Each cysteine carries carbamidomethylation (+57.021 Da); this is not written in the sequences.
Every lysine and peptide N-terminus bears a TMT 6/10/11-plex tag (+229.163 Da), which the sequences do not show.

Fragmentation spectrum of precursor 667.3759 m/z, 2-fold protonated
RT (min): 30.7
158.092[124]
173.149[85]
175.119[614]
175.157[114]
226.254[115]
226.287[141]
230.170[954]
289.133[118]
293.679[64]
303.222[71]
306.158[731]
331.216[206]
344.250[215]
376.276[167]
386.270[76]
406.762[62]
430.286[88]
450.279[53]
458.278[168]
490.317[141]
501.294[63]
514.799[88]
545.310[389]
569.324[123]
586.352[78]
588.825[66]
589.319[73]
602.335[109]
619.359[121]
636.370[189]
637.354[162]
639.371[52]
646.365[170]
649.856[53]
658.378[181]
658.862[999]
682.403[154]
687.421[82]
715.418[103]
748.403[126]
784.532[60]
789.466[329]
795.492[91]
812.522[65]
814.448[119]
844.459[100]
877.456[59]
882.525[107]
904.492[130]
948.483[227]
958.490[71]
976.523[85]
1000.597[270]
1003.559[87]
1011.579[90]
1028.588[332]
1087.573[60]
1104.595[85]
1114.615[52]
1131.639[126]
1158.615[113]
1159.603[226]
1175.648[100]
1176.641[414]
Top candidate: RAEILSEMR 99%
Modifications: only the fixed ones; Calculated monoisotopic mass: 1332.7387 Da; Mass error: -1.1 ppm; Bond coverage: 7 of 8; From protein: 2'-5'-oligoadenylate synthase 3 (OAS3, Q9Y6K5); Residues: 94-102; Order not fixed by the main ion series: none
Interpreted peaks:
158.092 y1-NH3
175.119 y1
230.170 cleaved tag
289.133 y2-NH3
306.158 y2
386.270 b1
406.762 b5++
450.279 b6++
514.799 b7++
569.324 b3-NH3
586.352 b3
658.378 precursor-H2O++
658.862 precursor-NH3++
682.403 b4-NH3
748.403 y6
795.492 b5-NH3
812.522 b5
877.456 y7
882.525 b6-NH3
948.483 y8
1000.597 a7
1011.579 b7-NH3
1028.588 b7

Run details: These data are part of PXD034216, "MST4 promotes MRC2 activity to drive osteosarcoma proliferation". Species of origin: Homo sapiens. Sample conditions: strain: SaOS-2; material: osteosarcoma cells; tmt mix: MST4 overexpression and empty vector control, three replicates each. Enzyme: trypsin. Tandem mass spectra were obtained on Orbitrap Fusion by means of HCD fragmentation.